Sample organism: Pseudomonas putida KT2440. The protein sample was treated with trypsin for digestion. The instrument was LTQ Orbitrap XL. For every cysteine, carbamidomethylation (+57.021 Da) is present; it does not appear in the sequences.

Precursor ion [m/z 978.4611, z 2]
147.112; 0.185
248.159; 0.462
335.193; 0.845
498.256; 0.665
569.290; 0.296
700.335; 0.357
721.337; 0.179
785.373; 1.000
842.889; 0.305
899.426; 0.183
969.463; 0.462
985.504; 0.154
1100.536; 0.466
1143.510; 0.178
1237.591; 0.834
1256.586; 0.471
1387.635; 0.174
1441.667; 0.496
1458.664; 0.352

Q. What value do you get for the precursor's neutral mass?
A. The m/z less the proton mass (1.00728), all multiplied by 2, is 1954.908 Da.

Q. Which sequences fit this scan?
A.
- SALDGAGFHDTAIMAYSTK (confidence 99%)

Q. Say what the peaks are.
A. y15++ (785.373); y3 (335.193); y11 (1237.591); y4 (498.256); y13 (1441.667); b13 (1256.586); y10 (1100.536); p-H2O++ (969.463); y2 (248.159); y6 (700.335); b15 (1458.664); y16++ (842.889); y5 (569.290); y1 (147.112); y17++ (899.426); y13++ (721.337); b12 (1143.510); b14 (1387.635); y9 (985.504)

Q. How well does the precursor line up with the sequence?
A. That is an error of -0.9 ppm, since the calculated m/z is 978.4620.